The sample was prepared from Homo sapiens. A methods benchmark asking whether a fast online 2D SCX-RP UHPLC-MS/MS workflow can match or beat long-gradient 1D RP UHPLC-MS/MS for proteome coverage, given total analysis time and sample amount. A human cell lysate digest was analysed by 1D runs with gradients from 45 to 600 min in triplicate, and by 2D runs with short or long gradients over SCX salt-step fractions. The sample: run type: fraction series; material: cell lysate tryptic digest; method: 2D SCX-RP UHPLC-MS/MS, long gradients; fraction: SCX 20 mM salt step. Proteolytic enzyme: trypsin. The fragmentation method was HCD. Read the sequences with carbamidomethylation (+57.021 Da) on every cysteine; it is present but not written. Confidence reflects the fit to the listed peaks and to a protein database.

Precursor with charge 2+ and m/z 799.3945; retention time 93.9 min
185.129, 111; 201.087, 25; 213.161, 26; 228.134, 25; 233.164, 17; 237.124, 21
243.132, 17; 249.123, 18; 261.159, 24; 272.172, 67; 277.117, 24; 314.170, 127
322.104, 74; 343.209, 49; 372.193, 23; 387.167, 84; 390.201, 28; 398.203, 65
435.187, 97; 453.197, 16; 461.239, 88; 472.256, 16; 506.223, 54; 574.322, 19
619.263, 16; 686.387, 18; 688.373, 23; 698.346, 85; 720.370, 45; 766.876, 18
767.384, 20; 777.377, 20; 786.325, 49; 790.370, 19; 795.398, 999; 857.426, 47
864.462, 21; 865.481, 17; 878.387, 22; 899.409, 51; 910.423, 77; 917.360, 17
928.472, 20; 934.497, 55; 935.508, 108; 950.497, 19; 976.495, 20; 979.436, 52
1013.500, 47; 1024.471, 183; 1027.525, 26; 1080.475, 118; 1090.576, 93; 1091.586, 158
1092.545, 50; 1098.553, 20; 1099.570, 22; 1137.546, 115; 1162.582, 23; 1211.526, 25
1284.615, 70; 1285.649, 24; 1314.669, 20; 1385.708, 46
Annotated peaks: y2 +PR at 272.172 | y3 +A at 343.209 | y4 +E at 472.256 | y6 +PE at 698.346 | y7 +P at 795.398 | y7^2 at 398.203 | y8 +N[Deamidated] at 910.423 | y9 +N at 1024.471 | y10 +L at 1137.546 | y11 +F at 1284.615 | b2 +AI at 185.129 | b3 +E at 314.170 | b4 +F at 461.239 | b5 +L at 574.322 | b6 +N at 688.373 | y7-H2O at 777.377 | EA internal at 201.087 | LN internal at 228.134 | FL-CO internal at 233.164 | IE internal at 243.132 | EF-CO internal at 249.123 | FL internal at 261.159 | EF internal at 277.117 | IEF-H2O internal at 372.193 | IEF internal at 390.201 | PPEE internal at 453.197
Leading candidate: AIEFLNN[Deamidated]PPEEAPR
Assignment confidence: 99%
Other candidates: none
Molecular formula: C71H108N18O24
Monoisotopic mass: 1596.7784 Da
Matched intensity: 58%
Species: Homo sapiens
Measured neutral mass: 1596.774 Da
Order not fixed by the main ion series: A1-I2, P9-E10, P13-R14